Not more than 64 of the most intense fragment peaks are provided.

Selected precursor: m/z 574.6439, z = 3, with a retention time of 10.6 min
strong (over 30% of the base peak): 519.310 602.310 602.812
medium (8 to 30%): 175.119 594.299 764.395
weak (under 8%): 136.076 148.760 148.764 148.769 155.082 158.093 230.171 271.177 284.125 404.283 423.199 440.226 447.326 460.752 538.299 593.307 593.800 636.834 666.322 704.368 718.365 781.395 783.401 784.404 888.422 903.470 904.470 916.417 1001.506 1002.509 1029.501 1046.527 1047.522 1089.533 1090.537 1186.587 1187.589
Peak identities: {"y1 +R": 175.12, "y4 +SYL": 538.30, "y6 +PE": 764.40, "y7++ +R": 460.75, "y10++ +PGE": 602.31, "b1 +(tmtpro)-V": 404.28, "b2 +D": 519.31, "y1-NH3": 158.09, "y2-NH3": 271.18, "y7-NH3": 903.47, "y9-NH3": 1089.53, "y10-NH3": 1186.59, "y10-H2O++": 593.31, "y10-NH3++": 593.80, "internal PG": 155.08, "internal PGE": 284.13, "internal PGER": 440.23, "internal PGERPE": 666.32, "Imm-Y": 136.08, "y10-NH3++ iso1": 594.30, "y7-NH3 iso1": 904.47, "y9-NH3 iso1": 1090.54}
Rank 1: (tmtpro)-VDPGERPESYLR
Reliability: 99%
Calculated mass: 1720.9069 Da
Matched intensity: 54%
Backbone bonds with an ion: 6 of 11
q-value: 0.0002
Protein's organism: Mus musculus
Observed mass: 1720.910 Da
Order taken from the database: P3-E5, P7-E8, S9-L11

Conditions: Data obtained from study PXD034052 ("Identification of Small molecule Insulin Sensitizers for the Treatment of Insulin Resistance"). The specimen is from Mus musculus. The digest was prepared with trypsin. Data were collected with HCD fragmentation on Orbitrap Eclipse.